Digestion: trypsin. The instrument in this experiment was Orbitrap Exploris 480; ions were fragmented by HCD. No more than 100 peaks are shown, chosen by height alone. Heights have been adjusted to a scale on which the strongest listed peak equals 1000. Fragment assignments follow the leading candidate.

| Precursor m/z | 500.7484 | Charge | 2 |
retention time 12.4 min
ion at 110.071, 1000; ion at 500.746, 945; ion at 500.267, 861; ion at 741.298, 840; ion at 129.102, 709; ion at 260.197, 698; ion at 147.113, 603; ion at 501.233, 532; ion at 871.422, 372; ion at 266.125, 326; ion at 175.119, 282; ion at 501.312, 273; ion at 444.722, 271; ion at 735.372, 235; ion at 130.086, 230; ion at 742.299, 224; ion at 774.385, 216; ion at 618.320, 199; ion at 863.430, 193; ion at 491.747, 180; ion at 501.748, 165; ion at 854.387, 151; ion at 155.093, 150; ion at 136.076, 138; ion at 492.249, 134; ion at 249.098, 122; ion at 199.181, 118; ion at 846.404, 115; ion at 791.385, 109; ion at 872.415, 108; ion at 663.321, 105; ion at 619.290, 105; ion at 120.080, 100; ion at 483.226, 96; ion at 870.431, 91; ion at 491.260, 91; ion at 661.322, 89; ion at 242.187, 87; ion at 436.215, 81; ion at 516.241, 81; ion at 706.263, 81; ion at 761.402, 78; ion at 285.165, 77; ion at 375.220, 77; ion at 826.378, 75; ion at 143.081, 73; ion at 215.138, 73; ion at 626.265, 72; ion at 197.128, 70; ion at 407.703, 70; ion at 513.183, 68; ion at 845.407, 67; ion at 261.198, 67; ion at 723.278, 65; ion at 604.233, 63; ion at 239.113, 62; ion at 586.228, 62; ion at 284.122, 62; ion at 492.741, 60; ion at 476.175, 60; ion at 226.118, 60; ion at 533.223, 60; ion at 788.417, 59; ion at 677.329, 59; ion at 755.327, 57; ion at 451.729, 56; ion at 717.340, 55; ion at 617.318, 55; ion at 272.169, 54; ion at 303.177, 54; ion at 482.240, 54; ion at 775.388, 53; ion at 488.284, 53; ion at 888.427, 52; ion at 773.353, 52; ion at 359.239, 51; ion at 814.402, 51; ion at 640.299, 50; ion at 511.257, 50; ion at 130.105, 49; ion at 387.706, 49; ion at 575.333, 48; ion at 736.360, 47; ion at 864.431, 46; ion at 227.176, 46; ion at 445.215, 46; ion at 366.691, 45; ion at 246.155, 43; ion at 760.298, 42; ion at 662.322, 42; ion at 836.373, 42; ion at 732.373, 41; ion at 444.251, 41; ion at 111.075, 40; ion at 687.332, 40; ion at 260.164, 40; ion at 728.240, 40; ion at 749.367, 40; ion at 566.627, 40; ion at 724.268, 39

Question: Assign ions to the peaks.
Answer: 110.071: immonium H, 500.746: precursor++, 741.298: b(6)+, 129.102: y(1)-H2O+, 260.197: y(2)+, 147.113: y(1)+, 266.125: b(2)+, 735.372: y(6)+, 130.086: y(1)-NH3+, 742.299: b(6)+ M+1, 863.430: y(7)+, 491.747: precursor-H2O++, 854.387: b(7)+, 492.249: precursor-H2O++ M+1, 249.098: b(2)-NH3+, 846.404: y(7)-NH3+, 242.187: y(2)-H2O+, 375.220: y(3)+, 626.265: b(5)+, 513.183: b(4)+, 845.407: y(7)-H2O+, 261.198: y(2)+ M+1, 723.278: b(6)-H2O+, 130.105: y(1)-H2O+ M+1, 575.333: y(5)+, 864.431: y(7)+ M+1, 836.373: b(7)-H2O+, 111.075: immonium H M+1, 724.268: b(6)-NH3+

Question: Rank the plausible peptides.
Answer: HQC(cam)SIDLK
Reliability: 0.99

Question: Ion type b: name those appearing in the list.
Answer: b2, b4, b5, b6 and b7.

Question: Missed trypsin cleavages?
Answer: No missed cleavages.

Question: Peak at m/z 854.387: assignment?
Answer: Ion b(7)+ is the peak at m/z 854.387: the first 7 residues (HQCSIDL), charge 1+.

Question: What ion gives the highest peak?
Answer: m/z 110.071 is identified as immonium H, representing the immonium ion of histidine.